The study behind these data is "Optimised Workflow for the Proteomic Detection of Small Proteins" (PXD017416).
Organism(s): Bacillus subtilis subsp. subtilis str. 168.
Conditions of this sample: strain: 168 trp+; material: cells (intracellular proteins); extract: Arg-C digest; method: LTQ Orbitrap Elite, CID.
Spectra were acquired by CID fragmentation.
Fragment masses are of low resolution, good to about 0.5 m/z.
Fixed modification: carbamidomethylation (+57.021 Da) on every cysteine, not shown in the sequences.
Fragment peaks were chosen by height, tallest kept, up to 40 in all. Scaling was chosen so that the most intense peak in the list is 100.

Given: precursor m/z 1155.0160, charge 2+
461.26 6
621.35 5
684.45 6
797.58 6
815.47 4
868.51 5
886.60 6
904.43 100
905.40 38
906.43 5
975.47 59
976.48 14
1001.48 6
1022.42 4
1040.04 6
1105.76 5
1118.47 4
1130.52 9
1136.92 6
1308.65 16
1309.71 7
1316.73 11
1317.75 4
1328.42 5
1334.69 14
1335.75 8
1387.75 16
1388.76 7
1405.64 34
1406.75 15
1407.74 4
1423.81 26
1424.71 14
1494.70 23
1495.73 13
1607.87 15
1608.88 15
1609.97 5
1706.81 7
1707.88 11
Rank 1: ETSEGVVLADFWAPWCGPCK
Assignment confidence: almost certain
Monoisotopic mass: 2308.0293 Da
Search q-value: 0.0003
From protein: Thioredoxin (trxA, P14949)
Protein positions: 14-33
Organism: Bacillus subtilis
Peptide ends: one end was not made by the enzyme
Order not fixed by the main ion series: E1-T2, S3-V6, F11-W12, P14-W15, G17-K20
Assignments:
461.26 6 y4
621.35 5 y5
684.45 6 b7-18
797.58 6 b8-18
815.47 4 b8
868.51 5 b9-18
886.60 6 b9
904.43 100 y7
905.40 38 y7 13C
906.43 5 none
975.47 59 y8
976.48 14 y8 13C
1001.48 6 b10
1022.42 4 none
1040.04 6 y18^2+
1105.76 5 none
1118.47 4 none
1130.52 9 b11-18
1136.92 6 none
1308.65 16 y10
1309.71 7 y10 13C
1316.73 11 b12-18
1317.75 4 b12-18 13C
1328.42 5 none
1334.69 14 b12
1335.75 8 b12 13C
1387.75 16 b13-18
1388.76 7 b13-18 13C
1405.64 34 b13
1406.75 15 b13 13C
1407.74 4 none
1423.81 26 y11
1424.71 14 y11 13C
1494.70 23 y12
1495.73 13 y12 13C
1607.87 15 y13
1608.88 15 y13 13C
1609.97 5 none
1706.81 7 y14
1707.88 11 none